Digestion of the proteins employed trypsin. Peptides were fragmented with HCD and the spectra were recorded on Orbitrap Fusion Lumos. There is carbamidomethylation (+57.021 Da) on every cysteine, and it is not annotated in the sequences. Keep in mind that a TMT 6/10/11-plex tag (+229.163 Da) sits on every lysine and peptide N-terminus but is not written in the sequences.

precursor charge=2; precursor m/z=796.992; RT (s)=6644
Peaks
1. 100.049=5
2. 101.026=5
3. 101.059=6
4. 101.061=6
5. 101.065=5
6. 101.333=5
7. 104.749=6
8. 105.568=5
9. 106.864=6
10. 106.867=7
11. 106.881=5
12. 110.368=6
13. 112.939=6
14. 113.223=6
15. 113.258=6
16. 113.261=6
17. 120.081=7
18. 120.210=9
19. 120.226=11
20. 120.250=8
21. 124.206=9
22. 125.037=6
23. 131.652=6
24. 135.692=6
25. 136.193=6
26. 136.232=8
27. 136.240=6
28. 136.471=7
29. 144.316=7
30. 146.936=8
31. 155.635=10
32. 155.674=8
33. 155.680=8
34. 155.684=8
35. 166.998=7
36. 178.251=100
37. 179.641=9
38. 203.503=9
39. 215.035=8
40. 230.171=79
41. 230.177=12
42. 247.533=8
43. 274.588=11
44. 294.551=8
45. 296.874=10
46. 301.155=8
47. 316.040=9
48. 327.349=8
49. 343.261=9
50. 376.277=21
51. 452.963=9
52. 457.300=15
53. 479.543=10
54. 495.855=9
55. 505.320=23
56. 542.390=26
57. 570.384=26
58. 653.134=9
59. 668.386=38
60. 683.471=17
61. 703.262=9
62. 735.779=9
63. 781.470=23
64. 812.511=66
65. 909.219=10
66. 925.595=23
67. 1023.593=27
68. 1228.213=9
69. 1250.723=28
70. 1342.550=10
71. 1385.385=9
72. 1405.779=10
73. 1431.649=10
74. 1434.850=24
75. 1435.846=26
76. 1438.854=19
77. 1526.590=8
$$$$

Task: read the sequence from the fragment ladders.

The precursor at m/z 796.992, charge 2+, has a neutral mass of 1591.969 Da.

Starting from water plus a proton (19.018), the y series reads from the C-terminus:
y1 376.277: +357.259 = K(+229.16)
y2 505.320: +129.043 = E
y3 668.386: +163.066 = Y
y4 781.470: +113.084 = L/I
y6 1023.593: +242.123 = a gap consistent with E + L/I
y(n) 1250.723: +227.130 = a gap consistent with A + R, or L/I + N, or Q + V
What is left from the last y ion to MH+: 342.25 = L/I with the terminal +229.16

b ladder, read from the N-terminal end, beginning with a proton (1.007):
b(n) 457.300: +456.293 = a gap consistent with A + R, or L/I + N, or Q + V, after taking off the terminal +229.16
b(n) 570.384: +113.084 = L/I
b(n) 683.471: +113.087 = L/I
b(n) 812.511: +129.040 = E
b(n) 925.595: +113.084 = L/I
Gap between the last b ion and the whole peptide (MH+, less water): 649.37 = a stretch that the mass alone does not identify

From b 457.300, y 1250.723 and the neutral mass: 114.04 = tentatively N, or G + G

Result: L[114.04 Da]LLELYEK, incomplete where a mass is shown. I and L are not distinguished.

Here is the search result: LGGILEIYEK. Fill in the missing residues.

GG weighs 114.043, for the gap of 114.04.
Peptide mass: 1591.959 Da (calculated).

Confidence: confident, 99%
Peak assignments:
* 230.171 = tag ion
* 376.277 = y1+
* 457.300 = b3+
* 505.320 = y2+
* 542.390 = a4+
* 570.384 = b4+
* 668.386 = y3+
* 683.471 = b5+
* 781.470 = y4+
* 812.511 = b6+
* 925.595 = b7+
* 1023.593 = y6+
* 1250.723 = y9+